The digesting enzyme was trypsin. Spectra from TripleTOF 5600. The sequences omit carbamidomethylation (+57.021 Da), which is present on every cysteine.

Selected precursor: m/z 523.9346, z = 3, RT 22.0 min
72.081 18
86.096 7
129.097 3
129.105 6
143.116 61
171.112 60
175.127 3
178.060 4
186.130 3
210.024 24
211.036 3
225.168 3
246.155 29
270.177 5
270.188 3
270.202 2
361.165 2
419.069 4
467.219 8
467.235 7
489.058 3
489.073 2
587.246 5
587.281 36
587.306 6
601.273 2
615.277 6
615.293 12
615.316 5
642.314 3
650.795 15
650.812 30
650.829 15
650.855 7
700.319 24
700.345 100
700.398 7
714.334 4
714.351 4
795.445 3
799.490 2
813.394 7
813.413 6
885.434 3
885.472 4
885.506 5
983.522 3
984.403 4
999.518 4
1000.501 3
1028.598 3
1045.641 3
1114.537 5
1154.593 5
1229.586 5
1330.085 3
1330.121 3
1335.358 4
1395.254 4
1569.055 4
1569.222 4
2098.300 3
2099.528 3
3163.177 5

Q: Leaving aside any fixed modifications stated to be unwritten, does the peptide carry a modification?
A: No, none to report.

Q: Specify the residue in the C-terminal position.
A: R, that is, arginine.

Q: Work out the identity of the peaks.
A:
y2: 246.155
y5: 587.281
y8: 885.472
y9: 1000.501
y10: 1114.537
y11: 1229.586
y11²⁺: 615.293
y12²⁺: 650.812
y13²⁺: 700.345
b2: 171.112
b3: 270.177
b10: 983.522
a2: 143.116
Imm-V: 72.081
Imm-L/I: 86.096

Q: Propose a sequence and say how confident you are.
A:
#1 AVVADNDGKLPEDAR, almost certain, 99%

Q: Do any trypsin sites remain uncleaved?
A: 1, namely after K9.

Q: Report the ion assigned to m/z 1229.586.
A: m/z 1229.586 is assigned as y11, that is, the last 11 residues (DNDGKLPEDAR), charge 1+.

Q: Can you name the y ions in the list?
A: y2, y5, y8, y9, y10, y11, y12 and y13.

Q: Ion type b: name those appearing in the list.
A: b2, b3 and b10.